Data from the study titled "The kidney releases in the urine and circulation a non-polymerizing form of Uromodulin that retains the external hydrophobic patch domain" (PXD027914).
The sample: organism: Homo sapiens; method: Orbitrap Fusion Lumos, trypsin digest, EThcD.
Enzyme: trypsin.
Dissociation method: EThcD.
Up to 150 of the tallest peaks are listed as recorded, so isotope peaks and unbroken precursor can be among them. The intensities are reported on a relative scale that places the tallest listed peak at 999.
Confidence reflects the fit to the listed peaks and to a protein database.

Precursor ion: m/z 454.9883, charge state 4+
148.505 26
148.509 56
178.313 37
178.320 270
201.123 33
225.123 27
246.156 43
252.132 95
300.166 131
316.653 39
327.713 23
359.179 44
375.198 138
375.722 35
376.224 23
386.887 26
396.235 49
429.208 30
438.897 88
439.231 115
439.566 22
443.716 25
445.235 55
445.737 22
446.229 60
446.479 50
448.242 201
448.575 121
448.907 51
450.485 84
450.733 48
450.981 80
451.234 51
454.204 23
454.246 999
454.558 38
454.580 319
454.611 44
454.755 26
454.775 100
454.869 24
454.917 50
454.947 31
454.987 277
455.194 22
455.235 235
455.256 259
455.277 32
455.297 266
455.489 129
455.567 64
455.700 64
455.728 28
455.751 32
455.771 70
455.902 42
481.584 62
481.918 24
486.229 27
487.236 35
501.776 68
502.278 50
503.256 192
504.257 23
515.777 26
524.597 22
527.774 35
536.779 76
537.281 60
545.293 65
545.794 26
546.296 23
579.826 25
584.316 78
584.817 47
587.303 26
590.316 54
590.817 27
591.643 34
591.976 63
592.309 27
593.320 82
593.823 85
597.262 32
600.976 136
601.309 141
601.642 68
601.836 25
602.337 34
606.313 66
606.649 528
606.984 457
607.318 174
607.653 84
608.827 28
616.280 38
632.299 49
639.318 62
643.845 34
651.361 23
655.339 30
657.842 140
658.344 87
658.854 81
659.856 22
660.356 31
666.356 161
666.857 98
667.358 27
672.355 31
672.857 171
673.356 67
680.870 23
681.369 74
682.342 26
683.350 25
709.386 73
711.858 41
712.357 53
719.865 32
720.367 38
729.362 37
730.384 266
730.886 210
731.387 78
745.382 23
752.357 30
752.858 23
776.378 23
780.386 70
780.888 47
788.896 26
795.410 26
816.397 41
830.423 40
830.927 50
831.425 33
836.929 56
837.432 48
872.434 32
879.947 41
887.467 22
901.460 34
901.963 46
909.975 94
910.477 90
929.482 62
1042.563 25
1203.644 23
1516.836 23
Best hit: QLHNEHILSLEQEAR
Probability: 0.99
Not ruled out: none
Modifications: none
Precursor error: +0.7 ppm
Explained intensity: 39%
Assigned peaks:
- int LS, 201.123
- b_2-NH3, 225.123
- y_2, 246.156
- y_4 2+, 252.132
- y_5 2+, 316.653
- z_3, 359.179
- y_3, 375.198
- c_3, 396.235
- b_11 3+, 438.897
- b_11 3+ M+1, 439.231
- b_11 3+ M+2, 439.566
- c_7 2+, 445.235
- c_7 2+ M+1, 445.737
- precursor-H2O 4+, 450.485
- precursor-NH3 4+, 450.733
- precursor-NH3 4+ M+1, 450.981
- precursor-NH3 4+ M+2, 451.234
- precursor 4+, 454.987
- precursor 4+ M+1, 455.235
- b_12 3+, 481.584
- b_12 3+ M+1, 481.918
- y_4-NH3, 486.229
- z_4, 487.236
- c_8 2+, 501.776
- c_8 2+ M+1, 502.278
- y_4, 503.256
- y_4 M+1, 504.257
- b_13 3+, 524.597
- b_9-H2O 2+, 527.774
- b_9 2+, 536.779
- b_9 2+ M+1, 537.281
- c_9 2+, 545.293
- c_9 2+ M+1, 545.794
- c_9 2+ M+2, 546.296
- b_10-H2O 2+, 584.316
- b_10-H2O 2+ M+1, 584.817
- precursor 3+, 606.313
- z_5, 616.280
- y_5, 632.299
- c_5, 639.318
- b_11 2+, 657.842
- b_11 2+ M+1, 658.344
- c_11 2+, 666.356
- c_11 2+ M+1, 666.857
- c_11 2+ M+2, 667.358
- z_12 2+, 711.858
- z_12 2+ M+1, 712.357
- y_12 2+, 719.865
- y_12 2+ M+1, 720.367
- z_6, 729.362
- c_12 2+, 730.384
- c_12 2+ M+1, 730.886
- c_12 2+ M+2, 731.387
- y_6, 745.382
- c_6, 776.378
- z_13 2+, 780.386
- z_13 2+ M+1, 780.888
- z_7, 816.397
- c_14 2+, 830.423
- c_14 2+ M+1, 830.927
- c_14 2+ M+2, 831.425
- z_14 2+, 836.929
- z_14 2+ M+1, 837.432
- b_7, 872.434
- z_8, 929.482
- z_9, 1042.563